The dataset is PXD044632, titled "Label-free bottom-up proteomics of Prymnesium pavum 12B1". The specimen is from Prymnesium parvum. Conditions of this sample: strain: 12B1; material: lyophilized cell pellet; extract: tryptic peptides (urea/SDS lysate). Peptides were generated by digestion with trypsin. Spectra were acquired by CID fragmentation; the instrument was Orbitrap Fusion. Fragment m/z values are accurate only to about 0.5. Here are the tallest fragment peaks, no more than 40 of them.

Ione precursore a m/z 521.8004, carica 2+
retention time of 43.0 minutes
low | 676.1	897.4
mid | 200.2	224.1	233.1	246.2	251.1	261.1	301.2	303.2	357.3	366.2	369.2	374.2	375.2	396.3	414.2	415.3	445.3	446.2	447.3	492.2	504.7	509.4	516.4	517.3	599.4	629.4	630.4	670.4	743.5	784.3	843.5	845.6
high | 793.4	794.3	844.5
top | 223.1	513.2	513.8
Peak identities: 303.2 y2 +QR | 374.2 y3 +A | 445.3 y4 +A | 516.4 y5 +A | 629.4 y6 +L | 843.5 y8 +TI | 200.2 b2 +AQ | 301.2 b3 +T | 414.2 b4 +I | 357.3 y3-17 | 396.3 b4-18 | 509.4 b5-18 | 513.2 parent-18^2
Best hit: AQTILAAAQR (0.99)
Formula: C44H79N15O14 | Precursor error: -6.6 ppm | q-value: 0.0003 | Organism: Prymnesium parvum | Observed mass: 1041.586 Da